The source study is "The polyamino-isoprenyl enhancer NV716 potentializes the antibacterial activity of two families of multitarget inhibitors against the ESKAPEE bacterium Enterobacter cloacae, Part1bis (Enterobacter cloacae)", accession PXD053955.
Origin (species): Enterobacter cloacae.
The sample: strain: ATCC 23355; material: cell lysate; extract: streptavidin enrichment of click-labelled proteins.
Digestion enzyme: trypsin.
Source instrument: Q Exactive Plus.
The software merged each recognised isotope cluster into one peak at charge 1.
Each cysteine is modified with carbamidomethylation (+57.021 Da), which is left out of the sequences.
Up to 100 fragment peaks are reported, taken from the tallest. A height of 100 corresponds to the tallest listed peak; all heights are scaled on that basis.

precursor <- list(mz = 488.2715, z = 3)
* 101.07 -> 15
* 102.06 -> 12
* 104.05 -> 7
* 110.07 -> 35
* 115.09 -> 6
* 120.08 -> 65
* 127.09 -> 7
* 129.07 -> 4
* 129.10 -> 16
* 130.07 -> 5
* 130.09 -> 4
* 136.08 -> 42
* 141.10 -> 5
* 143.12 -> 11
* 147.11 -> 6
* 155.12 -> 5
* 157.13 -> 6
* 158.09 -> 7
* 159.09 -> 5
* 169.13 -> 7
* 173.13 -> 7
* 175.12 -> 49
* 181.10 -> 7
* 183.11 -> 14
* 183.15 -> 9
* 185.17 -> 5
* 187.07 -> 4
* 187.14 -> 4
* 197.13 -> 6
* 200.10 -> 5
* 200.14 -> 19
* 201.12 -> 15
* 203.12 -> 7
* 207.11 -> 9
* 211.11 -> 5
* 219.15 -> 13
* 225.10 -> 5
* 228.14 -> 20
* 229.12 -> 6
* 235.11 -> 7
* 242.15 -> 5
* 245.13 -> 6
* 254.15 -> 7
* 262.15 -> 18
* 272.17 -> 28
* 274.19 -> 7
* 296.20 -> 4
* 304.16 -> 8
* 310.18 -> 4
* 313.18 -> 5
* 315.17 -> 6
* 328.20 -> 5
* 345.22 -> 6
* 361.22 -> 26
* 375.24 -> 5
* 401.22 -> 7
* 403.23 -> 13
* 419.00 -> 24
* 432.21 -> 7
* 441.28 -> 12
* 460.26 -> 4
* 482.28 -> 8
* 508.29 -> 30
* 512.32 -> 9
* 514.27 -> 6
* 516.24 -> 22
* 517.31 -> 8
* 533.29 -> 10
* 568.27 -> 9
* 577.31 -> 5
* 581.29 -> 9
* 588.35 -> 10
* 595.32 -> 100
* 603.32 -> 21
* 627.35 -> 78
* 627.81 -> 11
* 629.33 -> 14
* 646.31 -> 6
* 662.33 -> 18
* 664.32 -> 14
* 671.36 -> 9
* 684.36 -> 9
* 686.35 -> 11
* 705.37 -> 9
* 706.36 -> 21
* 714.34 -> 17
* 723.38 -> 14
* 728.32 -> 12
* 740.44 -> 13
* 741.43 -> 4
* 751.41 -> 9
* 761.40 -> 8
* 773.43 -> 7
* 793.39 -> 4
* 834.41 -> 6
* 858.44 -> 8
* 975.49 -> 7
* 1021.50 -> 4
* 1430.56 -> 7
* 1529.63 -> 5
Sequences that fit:
* KAQIADLQSFVSR, 99%
Elemental formula: C64H107N19O20
Intensity explained: 41%
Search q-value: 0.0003
Neutral mass: 1461.793 Da
Order taken from the database: K1-A2
Assignments: [(175.12, "y1"), (262.15, "y2"), (361.22, "y3"), (508.29, "y4"), (595.32, "y5"), (723.38, "y6"), (200.14, "b2"), (328.20, "b3"), (441.28, "b4"), (512.32, "b5"), (627.35, "b6"), (740.44, "b7"), (158.09, "y1-NH3"), (245.13, "y2-NH3"), (577.31, "y5-H2O"), (705.37, "y6-H2O"), (706.36, "y6-NH3"), (183.11, "b2-NH3"), (310.18, "b3-H2O"), (101.07, "immonium Q"), (120.08, "immonium F")]